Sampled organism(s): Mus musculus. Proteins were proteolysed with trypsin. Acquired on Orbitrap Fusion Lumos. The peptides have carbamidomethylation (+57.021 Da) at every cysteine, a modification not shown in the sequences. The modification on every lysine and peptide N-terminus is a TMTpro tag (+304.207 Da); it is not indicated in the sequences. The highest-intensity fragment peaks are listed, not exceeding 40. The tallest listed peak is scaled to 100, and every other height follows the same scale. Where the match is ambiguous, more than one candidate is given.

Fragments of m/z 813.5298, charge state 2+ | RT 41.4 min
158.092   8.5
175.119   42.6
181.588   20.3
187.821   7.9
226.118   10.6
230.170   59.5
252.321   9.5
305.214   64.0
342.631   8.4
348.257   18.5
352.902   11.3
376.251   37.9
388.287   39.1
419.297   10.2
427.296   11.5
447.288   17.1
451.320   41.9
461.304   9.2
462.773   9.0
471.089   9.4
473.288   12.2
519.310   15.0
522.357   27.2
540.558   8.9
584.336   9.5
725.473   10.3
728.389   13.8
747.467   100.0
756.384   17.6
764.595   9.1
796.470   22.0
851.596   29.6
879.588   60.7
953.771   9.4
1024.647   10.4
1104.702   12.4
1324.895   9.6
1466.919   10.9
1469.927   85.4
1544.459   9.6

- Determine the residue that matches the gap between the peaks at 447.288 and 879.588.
  Subtraction gives 432.300, which matches the residue mass of lysine (K) with a TMTpro tag (432.302).

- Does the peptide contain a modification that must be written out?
  No, nothing to report.

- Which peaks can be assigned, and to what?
  305.214,cleaved tag
348.257,a1
376.251,b1
419.297,a2
447.288,b2
451.320,y1
522.357,y2
747.467,y4
851.596,a3
879.588,b3
1104.702,b5

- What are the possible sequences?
  AAKPQAK (95%)

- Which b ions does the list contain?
  b1, b2, b3 and b5.

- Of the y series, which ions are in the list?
  y1, y2 and y4.

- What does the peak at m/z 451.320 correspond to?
  That's y1 at m/z 451.320, in other words the last residue (K), charge 1+.

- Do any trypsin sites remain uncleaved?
  No missed sites.